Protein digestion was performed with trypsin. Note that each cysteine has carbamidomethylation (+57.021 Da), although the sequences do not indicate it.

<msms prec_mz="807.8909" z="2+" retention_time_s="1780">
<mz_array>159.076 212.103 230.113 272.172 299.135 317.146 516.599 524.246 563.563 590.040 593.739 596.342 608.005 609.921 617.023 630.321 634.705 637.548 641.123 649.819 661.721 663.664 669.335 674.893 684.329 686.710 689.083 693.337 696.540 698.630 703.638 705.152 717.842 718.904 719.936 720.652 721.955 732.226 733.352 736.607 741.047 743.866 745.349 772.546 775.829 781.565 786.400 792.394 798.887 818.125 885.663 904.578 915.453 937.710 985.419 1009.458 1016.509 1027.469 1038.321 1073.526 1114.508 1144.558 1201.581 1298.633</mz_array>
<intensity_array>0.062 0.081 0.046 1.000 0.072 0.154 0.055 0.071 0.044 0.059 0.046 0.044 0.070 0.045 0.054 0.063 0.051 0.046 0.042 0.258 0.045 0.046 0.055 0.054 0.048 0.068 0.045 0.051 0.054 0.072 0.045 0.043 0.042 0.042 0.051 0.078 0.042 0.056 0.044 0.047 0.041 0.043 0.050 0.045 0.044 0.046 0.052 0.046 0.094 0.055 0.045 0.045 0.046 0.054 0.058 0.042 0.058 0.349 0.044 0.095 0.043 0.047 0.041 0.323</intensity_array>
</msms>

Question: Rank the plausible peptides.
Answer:
1. ASASPGAGTGLDGSVDPR (confidence 99%)

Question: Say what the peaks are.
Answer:
272.172 y(2)
1298.633 y(14)
649.819 y(14)++
317.146 b(4)
1073.526 y(11)
798.887 parent-H2O++
212.103 b(3)-H2O
299.135 b(4)-H2O
524.246 b(7)-H2O
630.321 y(6)
159.076 b(2)
1016.509 y(10)
693.337 y(15)++
745.349 y(7)
684.329 y(15)-H2O++
1144.558 y(12)
915.453 y(9)
230.113 b(3)
1201.581 y(13)

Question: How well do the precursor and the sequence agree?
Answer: Calc. m/z 807.8895, error +1.7 ppm.